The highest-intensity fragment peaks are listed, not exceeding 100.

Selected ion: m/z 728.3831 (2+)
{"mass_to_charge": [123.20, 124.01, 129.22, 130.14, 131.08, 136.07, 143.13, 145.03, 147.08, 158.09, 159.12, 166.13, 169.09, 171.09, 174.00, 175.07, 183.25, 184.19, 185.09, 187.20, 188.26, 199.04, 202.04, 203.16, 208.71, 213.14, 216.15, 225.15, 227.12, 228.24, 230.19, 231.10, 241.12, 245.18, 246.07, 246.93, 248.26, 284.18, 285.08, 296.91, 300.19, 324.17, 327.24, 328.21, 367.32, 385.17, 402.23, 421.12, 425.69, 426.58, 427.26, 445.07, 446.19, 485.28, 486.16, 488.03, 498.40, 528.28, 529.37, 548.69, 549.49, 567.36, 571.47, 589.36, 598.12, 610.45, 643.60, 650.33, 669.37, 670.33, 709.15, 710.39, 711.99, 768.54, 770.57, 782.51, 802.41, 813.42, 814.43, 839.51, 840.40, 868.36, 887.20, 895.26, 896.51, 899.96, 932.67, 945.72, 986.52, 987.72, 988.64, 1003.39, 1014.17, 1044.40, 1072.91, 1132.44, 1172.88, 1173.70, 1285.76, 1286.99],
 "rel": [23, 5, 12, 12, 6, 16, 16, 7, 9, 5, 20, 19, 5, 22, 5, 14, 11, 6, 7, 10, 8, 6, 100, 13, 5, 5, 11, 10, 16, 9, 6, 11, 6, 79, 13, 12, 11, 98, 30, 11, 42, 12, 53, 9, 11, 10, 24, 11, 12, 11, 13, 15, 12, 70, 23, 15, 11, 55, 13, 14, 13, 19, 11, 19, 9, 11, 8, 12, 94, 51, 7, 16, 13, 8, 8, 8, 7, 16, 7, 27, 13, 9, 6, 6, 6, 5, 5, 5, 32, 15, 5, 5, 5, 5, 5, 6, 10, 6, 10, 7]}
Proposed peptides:
1) VAILHETGSYTHK, uncertain
Observed mass: 1454.752 Da
Identified fragments: 147.08 (y1); 385.17 (y3); 1285.76 (y11); 643.60 (y11++); 171.09 (b2); 130.14 (y1-NH3); 143.13 (a2); 284.18 (y2 or b3); 136.07 (immonium Y)

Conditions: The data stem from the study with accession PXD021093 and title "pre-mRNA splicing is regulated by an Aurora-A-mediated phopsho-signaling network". Sample source (organism): Homo sapiens. Experimental condition: strain: U2OS; material: whole cell extract; treatment: paclitaxel (mitotic arrest); dose: 1 µg/ml; time: 18 h; extract: anti-GFP affinity purification, on-bead digest. The protein sample was treated with trypsin for digestion. The measurements were made on Orbitrap Fusion. Fragment masses are of low resolution, good to about 0.5 m/z.